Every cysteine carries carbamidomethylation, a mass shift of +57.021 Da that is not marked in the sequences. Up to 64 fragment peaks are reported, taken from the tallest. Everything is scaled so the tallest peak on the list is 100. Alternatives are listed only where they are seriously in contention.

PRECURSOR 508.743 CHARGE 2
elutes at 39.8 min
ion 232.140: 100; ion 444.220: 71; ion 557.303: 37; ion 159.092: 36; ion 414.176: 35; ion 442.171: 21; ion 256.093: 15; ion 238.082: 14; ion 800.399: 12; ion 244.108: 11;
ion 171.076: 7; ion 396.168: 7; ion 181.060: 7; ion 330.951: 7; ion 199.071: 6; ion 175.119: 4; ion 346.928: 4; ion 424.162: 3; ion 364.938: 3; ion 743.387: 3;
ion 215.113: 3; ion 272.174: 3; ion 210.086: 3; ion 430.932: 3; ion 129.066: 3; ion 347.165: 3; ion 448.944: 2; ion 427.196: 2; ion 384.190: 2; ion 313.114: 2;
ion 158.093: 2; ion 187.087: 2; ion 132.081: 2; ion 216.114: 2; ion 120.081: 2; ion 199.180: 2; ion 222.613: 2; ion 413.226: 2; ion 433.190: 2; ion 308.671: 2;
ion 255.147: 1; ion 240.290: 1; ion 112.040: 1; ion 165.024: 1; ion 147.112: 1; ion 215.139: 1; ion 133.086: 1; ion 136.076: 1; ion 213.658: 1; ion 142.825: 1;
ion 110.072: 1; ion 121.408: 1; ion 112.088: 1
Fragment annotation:
ion	m/z
imm. R-NH3	112.088
y1-NH3	158.093
imm. W	159.092
y1	175.119
b2-H2O	199.071
y2-NH3	215.113
int GW-CO	216.114
y4++	222.613
y2	232.140
int GW	244.108
b3-H2O	256.093
y3	347.165
y4-NH3	427.196
b4-H2O	442.171
y4	444.220
y5	557.303
y6	743.387
y7	800.399
Peptide call: (+42.01)-SSGWIPDGR
Probability: 99%
Modifications: acetylation on the N-terminus
Calculated monoisotopic mass: 1015.4723 Da
Share of listed intensity explained: 71%
Cleavages seen: 7 of 8
Protein match: Sodium channel modifier 1 (SCNM1, Q9BWG6)
Position in protein: 198-206
Species: Homo sapiens
Residues the ladder does not order: S1-S2

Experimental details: Sample source (organism): Homo sapiens. Protease for the digest: trypsin. Spectra were acquired by HCD fragmentation.